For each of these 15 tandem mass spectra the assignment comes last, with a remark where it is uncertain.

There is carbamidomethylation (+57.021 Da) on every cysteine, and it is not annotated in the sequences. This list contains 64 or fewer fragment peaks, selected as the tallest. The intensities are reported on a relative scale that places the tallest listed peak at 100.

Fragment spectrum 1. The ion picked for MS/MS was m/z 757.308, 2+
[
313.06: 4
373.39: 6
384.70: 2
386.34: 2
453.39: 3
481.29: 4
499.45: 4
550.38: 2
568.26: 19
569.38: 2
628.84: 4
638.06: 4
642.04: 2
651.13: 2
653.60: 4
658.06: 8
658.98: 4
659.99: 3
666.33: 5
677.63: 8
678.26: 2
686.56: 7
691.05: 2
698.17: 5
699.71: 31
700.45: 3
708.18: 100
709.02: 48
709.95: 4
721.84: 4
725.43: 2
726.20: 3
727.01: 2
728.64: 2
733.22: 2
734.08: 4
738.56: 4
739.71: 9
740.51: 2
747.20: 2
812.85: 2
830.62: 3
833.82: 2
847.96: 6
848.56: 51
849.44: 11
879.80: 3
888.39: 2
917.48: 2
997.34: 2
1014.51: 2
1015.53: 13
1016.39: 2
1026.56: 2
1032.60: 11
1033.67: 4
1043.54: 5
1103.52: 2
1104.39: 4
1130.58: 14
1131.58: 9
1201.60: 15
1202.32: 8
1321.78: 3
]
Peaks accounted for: y3+ = 373.39, b6-H2O+ = 481.29, b6+ = 499.45, y6-H3PO4+ = 653.60, y11++ = 658.06, b7+ = 666.33, y12-H2O++ = 677.63, y12++ = 686.56, precursor-H3PO4++ = 708.18, y7+ = 848.56, y7+ M+1 = 849.44, y8-H3PO4+ = 917.48, y8+ = 1015.53, y8+ M+1 = 1016.39, y9-H3PO4+ = 1032.60, y9-H3PO4+ M+1 = 1033.67, b11-H3PO4+ = 1043.54, y10-H3PO4+ = 1103.52, y9+ = 1130.58, y9+ M+1 = 1131.58, y10+ = 1201.60
Putative IDs:
1. AAGLADS(ph)PPNS(ph)PTR (prob. 0.95)
PTMs: phosphorylation on S7 and phosphorylation on S11; Chemical formula: C56H94N18O27P2; Monoisotopic mass: 1512.6011 Da; Cleavages seen: 7 of 13; Order not fixed by the main ion series: P8-S11, P12-R14

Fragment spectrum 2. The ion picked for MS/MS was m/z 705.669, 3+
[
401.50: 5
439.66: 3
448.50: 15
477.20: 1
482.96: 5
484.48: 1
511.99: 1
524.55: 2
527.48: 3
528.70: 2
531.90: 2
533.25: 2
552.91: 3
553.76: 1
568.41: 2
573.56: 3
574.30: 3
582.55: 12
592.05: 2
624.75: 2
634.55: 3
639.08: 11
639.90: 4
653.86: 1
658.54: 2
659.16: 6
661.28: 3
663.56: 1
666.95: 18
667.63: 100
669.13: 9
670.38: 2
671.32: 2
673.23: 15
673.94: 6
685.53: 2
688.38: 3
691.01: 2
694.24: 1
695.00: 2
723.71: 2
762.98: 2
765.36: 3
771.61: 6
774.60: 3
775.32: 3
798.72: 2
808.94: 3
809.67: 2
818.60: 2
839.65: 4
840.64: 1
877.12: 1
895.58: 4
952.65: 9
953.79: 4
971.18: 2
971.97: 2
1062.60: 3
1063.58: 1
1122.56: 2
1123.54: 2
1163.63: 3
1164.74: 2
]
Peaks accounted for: y3+ = 401.50, y7++ = 448.50, y8-H3PO4++ = 482.96, b10++ = 527.48, y4+ = 568.41, y9++ = 582.55, y10++ = 639.08, y5+ = 669.13, precursor-H3PO4+++ = 673.23, y13++ = 771.61, b14++ = 774.60, b8+ = 839.65, b8+ M+1 = 840.64, y7+ = 895.58, b9+ or y17-H3PO4++ = 952.65, y8+ = 1062.60, y8+ M+1 = 1063.58, y9+ = 1163.63, y9+ M+1 = 1164.74
Putative IDs:
1. LIHPLPPAITS(ph)PETS(ph)PER (prob. 0.90)
2. LIHPLPPAITS(ph)PET(ph)SPER (prob. 0.05)
The fragments leave the site open.
PTMs: phosphorylation on S11 and phosphorylation on S15; Chemical formula: C88H145N23O33P2; Monoisotopic mass: 2113.9850 Da; Cleavages seen: 8 of 17; Order not fixed by the main ion series: L1-L5, P6-A8, P12-E13, P16-R18

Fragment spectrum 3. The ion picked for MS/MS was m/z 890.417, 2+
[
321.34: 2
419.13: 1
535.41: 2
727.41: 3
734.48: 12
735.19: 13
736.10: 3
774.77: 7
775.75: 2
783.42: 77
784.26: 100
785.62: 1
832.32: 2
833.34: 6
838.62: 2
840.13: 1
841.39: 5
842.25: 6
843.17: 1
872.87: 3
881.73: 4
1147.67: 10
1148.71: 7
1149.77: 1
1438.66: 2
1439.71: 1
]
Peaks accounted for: none
Putative IDs: none found

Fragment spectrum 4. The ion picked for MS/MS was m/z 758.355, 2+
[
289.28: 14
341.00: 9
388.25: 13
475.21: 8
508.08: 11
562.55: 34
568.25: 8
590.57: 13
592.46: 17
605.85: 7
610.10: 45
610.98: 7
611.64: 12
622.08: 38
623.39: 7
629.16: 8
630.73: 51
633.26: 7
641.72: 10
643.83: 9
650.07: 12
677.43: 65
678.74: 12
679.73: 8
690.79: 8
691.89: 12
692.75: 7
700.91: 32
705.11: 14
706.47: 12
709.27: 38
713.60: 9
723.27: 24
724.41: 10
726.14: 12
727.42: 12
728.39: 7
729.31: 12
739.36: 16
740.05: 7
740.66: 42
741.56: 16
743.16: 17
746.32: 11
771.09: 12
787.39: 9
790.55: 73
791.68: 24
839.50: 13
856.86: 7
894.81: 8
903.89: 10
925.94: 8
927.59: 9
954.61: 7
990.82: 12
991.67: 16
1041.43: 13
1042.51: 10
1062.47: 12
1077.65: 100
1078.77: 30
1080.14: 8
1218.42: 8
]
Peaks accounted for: y2+ = 289.28, y3+ = 388.25, y5+ = 562.55, y12-H3PO4++ = 630.73, y6+ = 677.43, precursor-H3PO4++ = 709.27, y7+ = 790.55, y7+ M+1 = 791.68, b8+ = 839.50, b9+ = 954.61, b10+ = 1041.43, b10+ M+1 = 1042.51, y10+ = 1077.65, y10+ M+1 = 1078.77
Putative IDs:
1. ASS(ph)ISSLLDSSVNR (prob. 0.60)
2. AS(ph)SISSLLDSSVNR (prob. 0.35)
The fragments leave the site open.

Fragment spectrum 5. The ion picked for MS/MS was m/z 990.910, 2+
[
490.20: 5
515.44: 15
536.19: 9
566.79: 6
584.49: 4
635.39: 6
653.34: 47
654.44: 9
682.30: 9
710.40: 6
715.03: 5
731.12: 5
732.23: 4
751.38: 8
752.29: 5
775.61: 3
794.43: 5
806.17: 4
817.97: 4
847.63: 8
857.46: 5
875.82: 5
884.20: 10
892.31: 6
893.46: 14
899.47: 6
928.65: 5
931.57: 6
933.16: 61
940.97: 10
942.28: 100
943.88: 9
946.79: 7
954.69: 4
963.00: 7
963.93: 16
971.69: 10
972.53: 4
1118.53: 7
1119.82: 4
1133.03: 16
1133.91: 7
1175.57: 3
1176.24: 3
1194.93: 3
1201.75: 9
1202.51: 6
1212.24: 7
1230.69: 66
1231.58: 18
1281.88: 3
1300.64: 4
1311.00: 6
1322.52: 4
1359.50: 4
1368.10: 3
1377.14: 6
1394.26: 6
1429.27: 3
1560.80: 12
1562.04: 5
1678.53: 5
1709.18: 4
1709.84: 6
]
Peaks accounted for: b5-H3PO4+ = 490.20, y4+ = 515.44, y5-H3PO4+ = 584.49, b6-H3PO4+ = 653.34, b6-H3PO4+ M+1 = 654.44, y5+ = 682.30, b6+ = 751.38, b6+ M+1 = 752.29, b8-H3PO4+ = 847.63, precursor-H3PO4++ = 942.28, b12-H3PO4+ = 1201.75, y11+ = 1230.69, y11+ M+1 = 1231.58, y13+ = 1560.80
Putative IDs:
1. SSFVS(ph)YPPPGSIS(ph)PDQR (prob. 0.50)
2. S(ph)SFVSYPPPGSIS(ph)PDQR (prob. 0.30)
3. SS(ph)FVSYPPPGSIS(ph)PDQR (prob. 0.15)
The fragments leave the site open.

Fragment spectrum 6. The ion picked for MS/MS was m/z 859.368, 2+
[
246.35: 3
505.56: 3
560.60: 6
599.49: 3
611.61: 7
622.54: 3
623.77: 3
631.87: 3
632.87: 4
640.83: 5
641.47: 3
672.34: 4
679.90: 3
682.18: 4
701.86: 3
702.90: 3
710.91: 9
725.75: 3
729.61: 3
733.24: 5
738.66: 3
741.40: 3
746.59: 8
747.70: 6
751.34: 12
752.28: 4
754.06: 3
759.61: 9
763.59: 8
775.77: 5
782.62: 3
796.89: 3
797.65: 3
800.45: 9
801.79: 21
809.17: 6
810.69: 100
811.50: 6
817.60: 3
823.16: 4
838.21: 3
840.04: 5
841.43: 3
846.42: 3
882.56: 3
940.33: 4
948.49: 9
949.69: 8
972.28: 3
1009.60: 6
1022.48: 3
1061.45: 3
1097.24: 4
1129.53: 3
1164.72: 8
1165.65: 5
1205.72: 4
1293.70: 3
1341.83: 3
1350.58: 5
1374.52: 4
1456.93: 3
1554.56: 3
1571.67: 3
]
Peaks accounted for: y2+ = 246.35, y5+ = 560.60, a6+ = 641.47, b7-H3PO4+ = 672.34, y6-NH3+ = 729.61, y6+ = 746.59, b8-H3PO4+ = 759.61, precursor-H3PO4++ = 810.69, y8+ = 948.49, b9+ = 972.28, y10+ = 1164.72, y10+ M+1 = 1165.65, y11+ = 1293.70, b13-H3PO4+ = 1374.52, b14+ = 1571.67
Putative IDs:
1. S(ph)ISGEDTSDWSNLVK (prob. 0.85)
2. SIS(ph)GEDTSDWSNLVK (prob. 0.10)
The fragments leave the site open.
PTMs: phosphorylation on S1; Chemical formula: C69H109N18O31P; Monoisotopic mass: 1716.7244 Da; Cleavages seen: 7 of 14; Order not fixed by the main ion series: S1-G4, D6-T7, S8-D9, S11-L13

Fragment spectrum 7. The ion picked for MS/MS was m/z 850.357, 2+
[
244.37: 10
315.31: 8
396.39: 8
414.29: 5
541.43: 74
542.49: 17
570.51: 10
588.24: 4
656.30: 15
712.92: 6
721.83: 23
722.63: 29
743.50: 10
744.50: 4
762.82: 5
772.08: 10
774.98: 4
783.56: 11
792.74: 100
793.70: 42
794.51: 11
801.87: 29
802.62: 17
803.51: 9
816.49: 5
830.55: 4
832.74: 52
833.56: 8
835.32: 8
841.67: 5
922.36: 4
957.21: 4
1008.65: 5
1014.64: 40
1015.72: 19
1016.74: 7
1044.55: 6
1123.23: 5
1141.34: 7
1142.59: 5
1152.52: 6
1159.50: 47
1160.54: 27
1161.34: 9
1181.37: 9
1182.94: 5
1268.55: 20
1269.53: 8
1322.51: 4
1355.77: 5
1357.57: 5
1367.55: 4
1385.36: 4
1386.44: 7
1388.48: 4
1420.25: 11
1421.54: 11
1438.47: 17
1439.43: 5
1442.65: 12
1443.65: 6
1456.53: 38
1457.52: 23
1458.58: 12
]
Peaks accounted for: y2+ = 244.37, y3+ = 315.31, b5-H2O+ = 414.29, y5+ = 541.43, y5+ M+1 = 542.49, b7-H3PO4+ = 588.24, y6+ = 656.30, y14-H2O++ = 712.92, y14++ = 721.83, y15-H3PO4++ = 722.63, y7+ = 743.50, y7+ M+1 = 744.50, b8+ = 783.56, y8+ = 830.55, precursor-H2O++ = 841.67, y10+ = 1014.64, y10+ M+1 = 1015.72, b11+ = 1044.55, b12-H2O+ = 1141.34, b12+ = 1159.50, b12+ M+1 = 1160.54, y11+ = 1181.37, y12+ = 1268.55, y12+ M+1 = 1269.53, y13+ = 1355.77, a14+ = 1357.57, b14-H2O+ = 1367.55, b15-H2O+ = 1438.47, b15-H2O+ M+1 = 1439.43, y14+ = 1442.65, b15+ = 1456.53, b15+ M+1 = 1457.52
Putative IDs:
1. SAVSSSS(ph)PSSSDPEAPK (prob. 0.95)
PTMs: phosphorylation on S7; Chemical formula: C65H107N18O33P; Monoisotopic mass: 1698.6986 Da; Cleavages seen: 12 of 16; Order not fixed by the main ion series: S1-V3, P13-E14, P16-K17

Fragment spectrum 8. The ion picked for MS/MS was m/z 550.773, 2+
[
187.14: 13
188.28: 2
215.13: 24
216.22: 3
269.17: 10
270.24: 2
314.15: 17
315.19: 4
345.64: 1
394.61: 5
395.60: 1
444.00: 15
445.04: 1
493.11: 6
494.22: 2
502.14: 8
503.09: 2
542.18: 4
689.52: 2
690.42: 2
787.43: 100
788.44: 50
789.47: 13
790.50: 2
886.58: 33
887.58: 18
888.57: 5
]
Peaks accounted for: none
Putative IDs: unassigned

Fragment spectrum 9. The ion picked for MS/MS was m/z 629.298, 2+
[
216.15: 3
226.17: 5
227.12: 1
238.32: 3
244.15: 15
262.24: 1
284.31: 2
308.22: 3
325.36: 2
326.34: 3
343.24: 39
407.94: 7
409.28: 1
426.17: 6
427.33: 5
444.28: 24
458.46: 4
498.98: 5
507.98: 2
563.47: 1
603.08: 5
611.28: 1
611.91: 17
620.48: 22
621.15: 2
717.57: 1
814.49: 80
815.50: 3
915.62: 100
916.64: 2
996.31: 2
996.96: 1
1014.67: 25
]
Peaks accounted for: a2+ = 216.15, b2-H2O+ = 226.17, b2+ = 244.15, y2+ = 262.24, b3-H2O+ = 325.36, b3-NH3+ = 326.34, b3+ = 343.24, y6++ = 407.94, b4-H2O+ = 426.17, b4+ = 444.28, y7++ = 458.46, y8++ = 507.98, precursor-H2O++ = 620.48, y6+ = 814.49, y6+ M+1 = 815.50, y7+ = 915.62, y7+ M+1 = 916.64, y8+ = 1014.67
Putative IDs:
1. NEVTPY(ph)LVSR (prob. 0.80)
2. NEVTPYLVS(ph)R (prob. 0.15)
The fragments leave the site open.

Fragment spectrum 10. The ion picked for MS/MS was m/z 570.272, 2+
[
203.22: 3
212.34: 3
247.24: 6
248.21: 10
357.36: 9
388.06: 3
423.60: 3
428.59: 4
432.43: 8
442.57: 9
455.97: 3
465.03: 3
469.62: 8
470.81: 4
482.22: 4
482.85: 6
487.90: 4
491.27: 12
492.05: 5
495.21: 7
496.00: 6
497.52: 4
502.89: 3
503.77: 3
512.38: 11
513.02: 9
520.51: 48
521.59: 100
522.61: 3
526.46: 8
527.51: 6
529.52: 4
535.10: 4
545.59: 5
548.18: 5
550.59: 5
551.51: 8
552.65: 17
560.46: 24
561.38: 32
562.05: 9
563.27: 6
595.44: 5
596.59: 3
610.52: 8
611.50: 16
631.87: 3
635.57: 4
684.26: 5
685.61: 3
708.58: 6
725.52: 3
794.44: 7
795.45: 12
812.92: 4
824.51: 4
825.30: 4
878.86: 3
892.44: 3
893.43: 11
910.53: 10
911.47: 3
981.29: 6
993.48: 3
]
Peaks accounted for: y3+ = 357.36, y9-H3PO4++ = 442.57, y9++ = 491.27, y5-H3PO4+ = 497.52, precursor-H3PO4++ = 521.59, precursor-H2O++ = 561.38, y5+ = 595.44, y6-H3PO4+ = 610.52, y7+ = 795.45, y8-H2O+ = 892.44, y8-NH3+ = 893.43, y8+ = 910.53, y8+ M+1 = 911.47, b10+ = 993.48
Putative IDs:
1. ASAN(deam)SLS(ph)APIK (prob. 0.99)
PTMs: deamidation on N4 and phosphorylation on S7; Chemical formula: C45H79N12O20P; Monoisotopic mass: 1138.5271 Da; Cleavages seen: 6 of 10; Order not fixed by the main ion series: A1-S2, S5-L6, S7-A8, P9-I10

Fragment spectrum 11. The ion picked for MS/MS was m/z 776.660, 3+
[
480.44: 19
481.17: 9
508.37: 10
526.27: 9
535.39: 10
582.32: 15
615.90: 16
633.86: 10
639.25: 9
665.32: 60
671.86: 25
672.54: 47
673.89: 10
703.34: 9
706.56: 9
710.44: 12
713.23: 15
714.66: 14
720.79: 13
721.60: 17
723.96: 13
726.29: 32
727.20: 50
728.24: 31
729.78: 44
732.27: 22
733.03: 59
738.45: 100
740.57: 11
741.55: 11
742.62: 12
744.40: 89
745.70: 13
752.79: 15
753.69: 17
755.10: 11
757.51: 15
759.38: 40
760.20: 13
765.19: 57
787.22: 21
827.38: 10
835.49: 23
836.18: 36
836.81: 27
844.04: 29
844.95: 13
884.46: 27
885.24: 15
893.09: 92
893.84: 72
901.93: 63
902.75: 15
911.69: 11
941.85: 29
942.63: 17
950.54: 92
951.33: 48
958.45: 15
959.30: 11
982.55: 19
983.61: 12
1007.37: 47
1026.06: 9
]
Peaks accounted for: none
Putative IDs: no confident match

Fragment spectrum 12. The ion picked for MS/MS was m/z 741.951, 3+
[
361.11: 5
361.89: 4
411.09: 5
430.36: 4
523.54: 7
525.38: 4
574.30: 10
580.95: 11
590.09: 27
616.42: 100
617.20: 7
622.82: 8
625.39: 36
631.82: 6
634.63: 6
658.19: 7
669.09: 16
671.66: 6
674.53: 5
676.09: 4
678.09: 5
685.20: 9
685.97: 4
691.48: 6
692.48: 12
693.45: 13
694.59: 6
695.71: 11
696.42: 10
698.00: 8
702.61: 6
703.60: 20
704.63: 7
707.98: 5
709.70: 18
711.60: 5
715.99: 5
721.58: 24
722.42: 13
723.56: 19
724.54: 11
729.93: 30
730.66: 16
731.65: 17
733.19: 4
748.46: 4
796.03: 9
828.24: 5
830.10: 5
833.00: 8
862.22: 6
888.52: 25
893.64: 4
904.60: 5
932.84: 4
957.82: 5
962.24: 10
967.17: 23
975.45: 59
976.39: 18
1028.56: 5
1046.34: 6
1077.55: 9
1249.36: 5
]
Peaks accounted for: y10++ = 574.30, b10-H2O++ = 580.95, b10++ = 590.09, b11-H2O++ = 616.42, y11-H2O++ = 622.82, b11++ = 625.39, y11++ = 631.82, b12++ = 669.09, y12++ = 696.42, b13-H3PO4++ = 703.60, precursor-H3PO4+++ = 709.70, y6+ = 721.58, y6+ M+1 = 722.42, y7+ = 888.52, y17-H2O++ = 967.17, y8+ = 975.45, y8+ M+1 = 976.39, b9+ = 1077.55
Putative IDs:
1. ICEDDSLEDTASS(ph)PVNS(ph)PK (prob. 0.98)
PTMs: phosphorylation on S13 and phosphorylation on S17; Chemical formula: C83H136N22O43P2S; Monoisotopic mass: 2222.8328 Da; Cleavages seen: 7 of 18; Order not fixed by the main ion series: I1-L7, P14-K19

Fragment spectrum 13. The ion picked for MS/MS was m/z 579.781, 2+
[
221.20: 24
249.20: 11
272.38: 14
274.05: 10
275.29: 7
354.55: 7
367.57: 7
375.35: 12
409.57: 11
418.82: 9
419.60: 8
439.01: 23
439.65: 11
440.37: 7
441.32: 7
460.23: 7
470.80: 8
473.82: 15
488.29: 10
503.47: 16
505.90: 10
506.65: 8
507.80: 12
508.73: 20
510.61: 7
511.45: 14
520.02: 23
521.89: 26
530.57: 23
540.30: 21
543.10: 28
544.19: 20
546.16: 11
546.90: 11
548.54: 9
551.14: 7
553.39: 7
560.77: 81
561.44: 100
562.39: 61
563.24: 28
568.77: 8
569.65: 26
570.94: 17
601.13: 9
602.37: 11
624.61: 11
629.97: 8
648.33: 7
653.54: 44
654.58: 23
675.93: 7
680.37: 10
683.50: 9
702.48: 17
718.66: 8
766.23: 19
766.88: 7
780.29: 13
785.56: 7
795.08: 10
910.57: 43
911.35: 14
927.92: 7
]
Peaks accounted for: a2+ = 221.20, b2+ = 249.20, y2+ = 272.38, b4-H2O+ = 375.35, b5-H2O+ = 488.29, y4+ = 540.30, precursor-H2O++ = 570.94, y5+ = 653.54, y5+ M+1 = 654.58, b7-H2O+ = 702.48, y8+ = 910.57
Putative IDs:
1. TFGSIITS(ph)PR (prob. 0.95)
PTMs: phosphorylation on S8; Chemical formula: C48H80N13O18P; Monoisotopic mass: 1157.5482 Da; Cleavages seen: 4 of 9; Order not fixed by the main ion series: T1-F2, G3-I5, T7-S8, P9-R10

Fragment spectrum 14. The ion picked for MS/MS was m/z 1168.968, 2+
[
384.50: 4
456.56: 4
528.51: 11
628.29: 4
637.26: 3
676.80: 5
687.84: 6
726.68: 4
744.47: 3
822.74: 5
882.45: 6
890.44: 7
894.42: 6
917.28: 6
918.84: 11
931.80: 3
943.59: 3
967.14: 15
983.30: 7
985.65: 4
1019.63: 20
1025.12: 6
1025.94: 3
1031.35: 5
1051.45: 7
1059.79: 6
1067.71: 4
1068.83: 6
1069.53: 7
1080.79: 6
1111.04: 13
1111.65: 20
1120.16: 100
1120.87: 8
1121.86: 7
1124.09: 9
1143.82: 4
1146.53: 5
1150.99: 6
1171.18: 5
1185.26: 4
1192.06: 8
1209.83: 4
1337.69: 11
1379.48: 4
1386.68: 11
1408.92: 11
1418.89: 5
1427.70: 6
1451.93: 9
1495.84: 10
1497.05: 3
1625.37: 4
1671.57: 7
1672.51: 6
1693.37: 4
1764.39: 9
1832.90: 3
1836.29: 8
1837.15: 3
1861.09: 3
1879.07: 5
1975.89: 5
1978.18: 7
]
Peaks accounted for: y4-H2O+ = 456.56, b6-H2O+ = 528.51, b8-H3PO4+ = 744.47, y8+ = 822.74, y18-H3PO4++ = 918.84, b10-NH3+ = 983.30, y20-H3PO4++ = 1019.63, y19++ = 1025.12, b11-H3PO4+ = 1031.35, y20++ = 1068.83, y10+ = 1080.79, b11-H2O+ = 1111.65, precursor-H3PO4++ = 1120.16, y12+ = 1337.69, b13+ = 1386.68, y13+ = 1408.92, y14+ = 1495.84, b16-H2O+ = 1671.57, b16-H2O+ M+1 = 1672.51, b19-H3PO4+ = 1879.07
Putative IDs:
1. SNSDAAS(ph)ESAEQEESSSSIDVK (prob. 0.85)
2. SNSDAASES(ph)AEQEESSSSIDVK (prob. 0.10)
The fragments leave the site open.
PTMs: phosphorylation on S7; Chemical formula: C87H142N25O48P; Monoisotopic mass: 2335.9177 Da; Cleavages seen: 8 of 21; Order not fixed by the main ion series: S1-N2, D4-E8, E11-Q12, S15-K22

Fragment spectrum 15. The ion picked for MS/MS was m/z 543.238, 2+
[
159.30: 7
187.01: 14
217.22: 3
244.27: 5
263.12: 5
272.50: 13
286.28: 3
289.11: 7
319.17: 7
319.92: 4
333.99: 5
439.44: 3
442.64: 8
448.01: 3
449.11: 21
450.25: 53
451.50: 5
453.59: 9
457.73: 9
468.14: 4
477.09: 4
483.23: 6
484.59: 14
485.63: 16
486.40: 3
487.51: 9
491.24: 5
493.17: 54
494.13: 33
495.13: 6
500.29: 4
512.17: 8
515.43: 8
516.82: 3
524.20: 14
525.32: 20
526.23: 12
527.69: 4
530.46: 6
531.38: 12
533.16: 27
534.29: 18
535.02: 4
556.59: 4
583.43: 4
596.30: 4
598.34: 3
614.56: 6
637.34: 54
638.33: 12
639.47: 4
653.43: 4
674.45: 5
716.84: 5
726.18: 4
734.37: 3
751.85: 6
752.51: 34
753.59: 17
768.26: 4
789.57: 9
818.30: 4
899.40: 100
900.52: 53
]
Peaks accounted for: a2+ = 159.30, b2+ = 187.01, b4+ = 449.11, y7++ = 450.25, y5+ = 637.34, y5+ M+1 = 638.33, y6-H2O+ = 734.37, y6+ = 752.51, y6+ M+1 = 753.59, y7+ = 899.40
Putative IDs:
1. SVFDPST(ph)PR (prob. 0.65)
2. SVFDPS(ph)TPR (prob. 0.30)
The fragments leave the site open.

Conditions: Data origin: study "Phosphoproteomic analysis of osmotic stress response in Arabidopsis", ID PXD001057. Sampled organism(s): Arabidopsis thaliana. Instrument | LTQ Orbitrap. MS2 resolution: low (0.5 m/z tolerance).